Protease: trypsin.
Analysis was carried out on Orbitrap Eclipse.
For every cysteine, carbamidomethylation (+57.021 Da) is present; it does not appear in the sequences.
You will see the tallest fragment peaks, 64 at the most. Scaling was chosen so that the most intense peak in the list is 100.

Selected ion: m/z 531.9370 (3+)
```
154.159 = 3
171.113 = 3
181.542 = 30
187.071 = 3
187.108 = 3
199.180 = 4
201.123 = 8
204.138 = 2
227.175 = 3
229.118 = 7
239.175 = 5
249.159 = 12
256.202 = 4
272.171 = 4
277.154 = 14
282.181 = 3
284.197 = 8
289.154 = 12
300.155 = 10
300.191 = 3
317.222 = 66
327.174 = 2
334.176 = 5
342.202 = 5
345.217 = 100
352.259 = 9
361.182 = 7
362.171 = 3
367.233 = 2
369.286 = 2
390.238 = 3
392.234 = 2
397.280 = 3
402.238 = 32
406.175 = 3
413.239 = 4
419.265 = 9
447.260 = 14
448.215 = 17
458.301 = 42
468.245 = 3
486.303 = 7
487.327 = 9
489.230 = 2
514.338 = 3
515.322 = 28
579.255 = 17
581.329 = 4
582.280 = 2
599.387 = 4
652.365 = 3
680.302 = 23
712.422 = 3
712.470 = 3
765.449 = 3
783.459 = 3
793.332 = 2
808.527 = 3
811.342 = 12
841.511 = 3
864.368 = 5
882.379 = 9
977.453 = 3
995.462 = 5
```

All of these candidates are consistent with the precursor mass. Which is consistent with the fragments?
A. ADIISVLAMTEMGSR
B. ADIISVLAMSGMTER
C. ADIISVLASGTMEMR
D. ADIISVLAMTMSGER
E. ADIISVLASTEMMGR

(D)
Matched b and y fragment ions: 11 for A, 10 for B, 9 for C, 13 for D and 9 for E.

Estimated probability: 99%
Interpreted peaks: 361.182 y3+, 448.215 y4+, 579.255 y5+, 680.302 y6+, 811.342 y7+, 406.175 y7++, 882.379 y8+, 995.462 y9+, 187.071 b2+, 300.155 b3+, 413.239 b4+, 712.422 b7+, 783.459 b8+, 793.332 y7-H2O+, 864.368 y8-H2O+, 977.453 y9-H2O+, 489.230 y9-H2O++, 582.280 y11-H2O++, 581.329 b6-H2O+, 765.449 b8-H2O+, 282.181 int(ISV-H2O), 284.197 int(VLA), 300.191 int(ISV), 342.202 int(DII)